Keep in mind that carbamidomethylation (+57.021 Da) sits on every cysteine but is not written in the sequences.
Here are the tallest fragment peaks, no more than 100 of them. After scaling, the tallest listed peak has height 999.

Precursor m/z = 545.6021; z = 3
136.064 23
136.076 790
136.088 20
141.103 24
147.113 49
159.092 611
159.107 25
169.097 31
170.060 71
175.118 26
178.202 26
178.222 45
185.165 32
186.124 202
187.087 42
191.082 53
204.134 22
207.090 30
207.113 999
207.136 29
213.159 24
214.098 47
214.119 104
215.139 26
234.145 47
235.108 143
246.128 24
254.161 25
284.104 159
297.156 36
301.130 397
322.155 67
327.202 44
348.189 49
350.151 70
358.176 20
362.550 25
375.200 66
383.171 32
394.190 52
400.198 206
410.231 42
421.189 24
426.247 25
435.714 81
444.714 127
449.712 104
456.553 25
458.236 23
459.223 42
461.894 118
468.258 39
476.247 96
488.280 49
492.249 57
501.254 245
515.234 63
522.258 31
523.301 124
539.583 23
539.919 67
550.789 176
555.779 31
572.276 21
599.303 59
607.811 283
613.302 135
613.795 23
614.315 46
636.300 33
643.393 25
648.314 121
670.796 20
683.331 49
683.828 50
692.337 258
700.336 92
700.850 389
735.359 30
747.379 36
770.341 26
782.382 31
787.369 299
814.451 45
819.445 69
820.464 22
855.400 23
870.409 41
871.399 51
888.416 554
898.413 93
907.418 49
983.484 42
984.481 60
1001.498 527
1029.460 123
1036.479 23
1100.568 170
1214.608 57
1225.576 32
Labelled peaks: {"136.08": "immonium Y", "147.11": "y1", "159.09": "immonium W", "185.17": "internal-VL-CO", "186.12": "internal-NV-CO", "207.11": "a2", "213.16": "internal-VL", "214.12": "internal-NV", "215.14": "internal-LT", "234.15": "y2", "235.11": "b2", "301.13": "internal-WN", "322.16": "internal-YW-CO", "327.20": "internal-NVL", "348.19": "y3", "350.15": "internal-YW", "394.19": "y7++", "400.20": "internal-WNV", "421.19": "b3", "444.71": "y8++", "458.24": "y4-H2O", "459.22": "y4-NH3", "476.25": "y4", "492.25": "y9-H2O++", "501.25": "y9++", "539.92": "prec-NH3+++", "550.79": "y10++", "599.30": "y11-NH3++", "607.81": "y11++", "613.30": "y5", "700.34": "y6", "700.85": "y12++", "747.38": "b6", "770.34": "y7-NH3", "782.38": "y13++", "787.37": "y7", "870.41": "y8-H2O", "871.40": "y8-NH3", "888.42": "y8", "983.48": "y9-H2O", "984.48": "y9-NH3", "1001.50": "y9", "1100.57": "y10", "1214.61": "y11"}
Call: AYWNVLTSSHQNSK
Reliability: 99%
Also possible: n/a
Formula: C72H107N21O23 | Calculated monoisotopic mass: 1633.7849 Da | Error: -0.2 ppm | Share of listed intensity explained: 73% | From protein: Serum amyloid A protein (SAA4, F6V9Q5) | Location: 38-51 | Taxon: Macaca mulatta | Observed mass: 1633.784 Da

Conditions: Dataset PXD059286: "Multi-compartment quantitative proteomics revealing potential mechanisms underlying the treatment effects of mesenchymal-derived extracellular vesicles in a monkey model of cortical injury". organism=Macaca mulatta. Sample conditions: material: depleted plasma; health: cortical injury of primary motor cortex; time: 14 days after injury (before second infusion). The digesting enzyme was trypsin. Spectra were recorded on Orbitrap Fusion Lumos using HCD fragmentation.